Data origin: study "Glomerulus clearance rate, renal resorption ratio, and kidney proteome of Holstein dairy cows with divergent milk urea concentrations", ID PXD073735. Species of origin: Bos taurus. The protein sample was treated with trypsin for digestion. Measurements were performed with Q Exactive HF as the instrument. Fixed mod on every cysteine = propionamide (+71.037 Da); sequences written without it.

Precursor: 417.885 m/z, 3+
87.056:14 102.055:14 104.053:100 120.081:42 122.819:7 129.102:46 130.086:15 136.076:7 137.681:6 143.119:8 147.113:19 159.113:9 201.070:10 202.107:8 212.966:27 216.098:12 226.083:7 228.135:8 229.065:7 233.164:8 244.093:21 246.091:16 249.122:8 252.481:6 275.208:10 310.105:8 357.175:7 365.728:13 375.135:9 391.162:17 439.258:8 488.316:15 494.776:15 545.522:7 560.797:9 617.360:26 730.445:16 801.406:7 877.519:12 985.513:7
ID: MNEFLENVKK
Chance of being right: 99%
Modifications: none; Matched intensity: 77%; Backbone bonds with an ion: 8 of 9; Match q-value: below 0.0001; Source protein: Nipsnap homolog 3A (NIPSNAP3A, G3X6L8); Species: Bos taurus; Observed mass: 1250.633 Da; Order not shown by the fragments: N7-V8
Ions assigned: 104.053 [imm. M] | 129.102 [y1-H2O] | 120.081 [imm. F] | 617.360 [y5] | 244.093 [internal NE] | 147.113 [y1] | 391.162 [internal NEF] | 730.445 [y6] | 246.091 [b2] | 488.316 [y4] | 130.086 [y1-NH3] | 494.776 [y8-H2O²⁺] | 102.055 [imm. E] | 87.056 [imm. N] | 365.728 [y6²⁺] | 877.519 [y7] | 216.098 [internal NE-CO] | 275.208 [y2] | 560.797 [y9²⁺] | 375.135 [b3] | 439.258 [y7²⁺] | 226.083 [internal NE-H2O] | 229.065 [b2-NH3] | 357.175 [internal LEN]